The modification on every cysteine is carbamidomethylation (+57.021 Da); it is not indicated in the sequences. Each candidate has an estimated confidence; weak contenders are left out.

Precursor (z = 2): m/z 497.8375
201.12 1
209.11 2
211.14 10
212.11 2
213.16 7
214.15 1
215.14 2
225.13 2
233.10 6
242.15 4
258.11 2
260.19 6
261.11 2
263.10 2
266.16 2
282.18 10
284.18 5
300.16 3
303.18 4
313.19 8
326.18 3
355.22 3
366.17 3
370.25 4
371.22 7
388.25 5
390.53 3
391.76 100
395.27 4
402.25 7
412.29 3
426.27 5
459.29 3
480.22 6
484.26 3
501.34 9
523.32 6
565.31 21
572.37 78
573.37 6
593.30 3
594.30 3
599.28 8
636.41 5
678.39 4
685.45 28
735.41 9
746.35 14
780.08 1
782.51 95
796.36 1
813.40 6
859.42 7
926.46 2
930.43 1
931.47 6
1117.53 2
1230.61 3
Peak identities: [(260.19, "y2"), (388.25, "y3"), (501.34, "y4"), (572.37, "y5"), (685.45, "y6"), (782.51, "y7"), (391.76, "y7++"), (213.16, "b2"), (371.22, "y3-NH3"), (282.18, "internal PIA"), (313.19, "internal AIQ"), (426.27, "internal IAIQ"), (523.32, "internal PIAIQ")]
Putative peptide: LVPIAIQLK (prob. 99%)
Precursor mass error: +1.8 ppm | Explained intensity: 65%

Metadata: Source species: Oncorhynchus mykiss. Experimental condition: material: posterior intestinal mucosa; treatment: Yersinia ruckeri biotype 1 (CSF007-82) bath exposure; time: 3 days post exposure; extract: FASP tryptic digest. Enzymatic digestion was performed using trypsin. Run on TripleTOF 5600.